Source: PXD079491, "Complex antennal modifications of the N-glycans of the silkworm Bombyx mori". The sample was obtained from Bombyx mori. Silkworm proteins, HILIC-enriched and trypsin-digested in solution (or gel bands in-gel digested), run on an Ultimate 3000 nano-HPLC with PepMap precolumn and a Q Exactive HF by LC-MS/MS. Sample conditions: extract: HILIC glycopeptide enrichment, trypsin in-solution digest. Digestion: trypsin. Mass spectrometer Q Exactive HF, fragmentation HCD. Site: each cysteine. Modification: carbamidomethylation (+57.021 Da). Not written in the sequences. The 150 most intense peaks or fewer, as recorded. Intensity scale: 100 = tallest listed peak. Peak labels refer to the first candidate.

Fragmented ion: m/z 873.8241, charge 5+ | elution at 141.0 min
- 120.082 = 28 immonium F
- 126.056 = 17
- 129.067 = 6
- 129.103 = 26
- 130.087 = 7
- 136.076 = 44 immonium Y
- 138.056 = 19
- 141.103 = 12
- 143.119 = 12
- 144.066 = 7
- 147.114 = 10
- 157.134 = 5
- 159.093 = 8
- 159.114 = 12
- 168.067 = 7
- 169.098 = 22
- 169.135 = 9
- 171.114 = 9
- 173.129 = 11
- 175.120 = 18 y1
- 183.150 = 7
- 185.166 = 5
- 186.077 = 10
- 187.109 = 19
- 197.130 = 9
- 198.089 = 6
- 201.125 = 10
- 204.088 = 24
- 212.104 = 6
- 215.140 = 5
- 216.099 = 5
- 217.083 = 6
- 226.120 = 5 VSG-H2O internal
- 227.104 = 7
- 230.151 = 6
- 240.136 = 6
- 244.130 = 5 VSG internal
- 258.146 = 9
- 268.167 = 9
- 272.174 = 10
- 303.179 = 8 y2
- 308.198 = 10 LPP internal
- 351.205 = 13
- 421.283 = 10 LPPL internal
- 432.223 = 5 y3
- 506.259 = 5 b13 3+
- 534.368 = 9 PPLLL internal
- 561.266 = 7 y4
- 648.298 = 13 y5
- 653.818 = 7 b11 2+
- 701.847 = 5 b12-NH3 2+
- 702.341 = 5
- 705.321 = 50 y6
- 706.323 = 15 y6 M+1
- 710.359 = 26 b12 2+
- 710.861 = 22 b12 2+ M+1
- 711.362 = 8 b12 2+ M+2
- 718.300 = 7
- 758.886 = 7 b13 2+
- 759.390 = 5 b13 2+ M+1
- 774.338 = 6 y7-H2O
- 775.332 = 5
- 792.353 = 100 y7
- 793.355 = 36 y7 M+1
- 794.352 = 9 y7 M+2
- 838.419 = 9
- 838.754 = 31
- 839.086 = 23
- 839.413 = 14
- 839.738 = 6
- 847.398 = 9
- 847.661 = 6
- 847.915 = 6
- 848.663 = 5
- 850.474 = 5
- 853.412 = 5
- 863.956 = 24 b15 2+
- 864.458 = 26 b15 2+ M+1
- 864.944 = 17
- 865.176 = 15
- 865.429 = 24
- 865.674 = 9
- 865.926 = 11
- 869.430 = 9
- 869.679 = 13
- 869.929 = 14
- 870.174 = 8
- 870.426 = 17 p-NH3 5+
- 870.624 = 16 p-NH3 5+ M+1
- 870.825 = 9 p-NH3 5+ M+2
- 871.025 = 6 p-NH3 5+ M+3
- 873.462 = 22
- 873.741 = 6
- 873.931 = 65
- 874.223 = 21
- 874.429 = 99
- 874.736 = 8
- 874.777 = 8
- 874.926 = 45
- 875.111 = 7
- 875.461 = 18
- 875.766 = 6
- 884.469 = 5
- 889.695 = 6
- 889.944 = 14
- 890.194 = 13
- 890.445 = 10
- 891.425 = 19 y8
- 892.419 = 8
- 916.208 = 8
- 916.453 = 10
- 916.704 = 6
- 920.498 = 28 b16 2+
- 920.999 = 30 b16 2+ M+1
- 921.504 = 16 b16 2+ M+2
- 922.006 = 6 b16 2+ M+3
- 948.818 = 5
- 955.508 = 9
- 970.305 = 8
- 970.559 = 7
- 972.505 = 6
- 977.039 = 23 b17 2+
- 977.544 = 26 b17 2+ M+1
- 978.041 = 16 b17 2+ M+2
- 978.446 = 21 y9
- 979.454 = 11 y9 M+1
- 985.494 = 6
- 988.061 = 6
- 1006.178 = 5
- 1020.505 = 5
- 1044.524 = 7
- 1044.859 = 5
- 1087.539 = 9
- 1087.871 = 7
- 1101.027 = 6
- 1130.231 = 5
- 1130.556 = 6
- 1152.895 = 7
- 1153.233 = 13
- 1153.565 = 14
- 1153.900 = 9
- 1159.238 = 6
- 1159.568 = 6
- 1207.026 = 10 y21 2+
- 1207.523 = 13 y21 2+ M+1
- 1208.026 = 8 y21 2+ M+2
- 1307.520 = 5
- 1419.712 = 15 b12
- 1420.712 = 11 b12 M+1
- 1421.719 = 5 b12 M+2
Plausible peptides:
1. LFHDQKPDNPNLPPLLLPEYDKEEATDEQSVSGSEEQR (90%)
PTMs: none; Theoretical neutral mass: 4364.0721 Da; Error: +2.8 ppm; Backbone bonds with an ion: 15 of 37; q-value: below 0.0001; Measured neutral mass: 4364.084 Da